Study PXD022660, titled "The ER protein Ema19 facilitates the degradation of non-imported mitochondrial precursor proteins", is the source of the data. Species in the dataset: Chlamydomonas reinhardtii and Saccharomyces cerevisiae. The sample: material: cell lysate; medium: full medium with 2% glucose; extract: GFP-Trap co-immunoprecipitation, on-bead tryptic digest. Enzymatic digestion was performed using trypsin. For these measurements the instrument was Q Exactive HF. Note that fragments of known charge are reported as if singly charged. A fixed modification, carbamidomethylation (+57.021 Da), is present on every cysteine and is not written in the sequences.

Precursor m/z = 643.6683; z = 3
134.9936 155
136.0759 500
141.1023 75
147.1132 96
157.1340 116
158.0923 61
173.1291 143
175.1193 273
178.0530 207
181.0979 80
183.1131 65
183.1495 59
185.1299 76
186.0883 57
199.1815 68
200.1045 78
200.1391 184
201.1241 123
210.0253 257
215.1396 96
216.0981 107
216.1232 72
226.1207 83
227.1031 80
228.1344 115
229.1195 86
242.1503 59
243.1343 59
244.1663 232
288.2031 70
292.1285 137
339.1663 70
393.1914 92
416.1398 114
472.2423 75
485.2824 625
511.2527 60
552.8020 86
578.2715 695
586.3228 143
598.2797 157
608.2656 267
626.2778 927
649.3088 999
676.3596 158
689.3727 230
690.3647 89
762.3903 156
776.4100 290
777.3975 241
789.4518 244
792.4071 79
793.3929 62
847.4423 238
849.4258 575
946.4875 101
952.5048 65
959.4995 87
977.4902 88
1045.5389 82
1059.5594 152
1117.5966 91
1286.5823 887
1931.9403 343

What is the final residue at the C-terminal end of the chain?
Arginine (R).

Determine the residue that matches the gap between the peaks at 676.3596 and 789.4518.
Between the peaks lies a gap of 113.0922, matching leucine or isoleucine (L/I), for which the residue mass is 113.0841.

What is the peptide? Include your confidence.
* IKVYDGIYQSLAGQMSR (99%)

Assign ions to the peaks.
136.0759 -> Imm-Y, 158.0923 -> y1-NH3, 175.1193 -> y1, 242.1503 -> internal-LAG, 393.1914 -> y3, 578.2715 -> y5, 649.3088 -> y6, 676.3596 -> b6, 762.3903 -> y7, 789.4518 -> b7, 849.4258 -> y8, 952.5048 -> b8, 977.4902 -> y9

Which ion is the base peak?
The ion at m/z 649.3088 is y6, corresponding to the last 6 residues (AGQMSR), charge 1+.

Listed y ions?
y1, y3, y5, y6, y7, y8 and y9.